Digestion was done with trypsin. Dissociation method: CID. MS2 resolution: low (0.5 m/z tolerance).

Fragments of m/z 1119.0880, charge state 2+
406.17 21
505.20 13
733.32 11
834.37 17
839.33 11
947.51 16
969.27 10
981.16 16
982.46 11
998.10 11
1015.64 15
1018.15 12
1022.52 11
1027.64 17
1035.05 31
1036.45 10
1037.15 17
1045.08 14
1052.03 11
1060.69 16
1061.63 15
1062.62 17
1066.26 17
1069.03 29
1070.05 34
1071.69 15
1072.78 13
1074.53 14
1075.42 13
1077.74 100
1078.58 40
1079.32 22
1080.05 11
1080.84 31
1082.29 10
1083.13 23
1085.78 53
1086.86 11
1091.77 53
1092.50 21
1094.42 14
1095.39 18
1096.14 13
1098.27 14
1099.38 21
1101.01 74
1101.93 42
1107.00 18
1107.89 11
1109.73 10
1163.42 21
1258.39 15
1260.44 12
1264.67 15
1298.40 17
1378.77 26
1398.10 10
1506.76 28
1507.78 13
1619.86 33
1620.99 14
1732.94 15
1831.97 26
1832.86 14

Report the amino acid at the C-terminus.
Arginine (R).

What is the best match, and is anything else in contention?
LYDLLIQNTTDLTDLVSSGR [confident]

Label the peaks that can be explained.
y4	406.17
y7	733.32
y8	834.37
y9	947.51
y12	1264.67
y13	1378.77
y14	1506.76
y15	1619.86
y18++	981.16
b9	1074.53
b16	1831.97
y5 or b4	505.20
y10 or y19++	1062.62
y16 or b15	1732.94
y14 iso1	1507.78
y15 iso1	1620.99
b16 iso1	1832.86

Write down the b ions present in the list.
b9 and b16.

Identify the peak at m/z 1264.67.
m/z 1264.67, ion y12, the last 12 residues (TTDLTDLVSSGR), charge 1+.

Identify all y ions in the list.
y4, y7, y8, y9, y12, y13, y14, y15 and y18.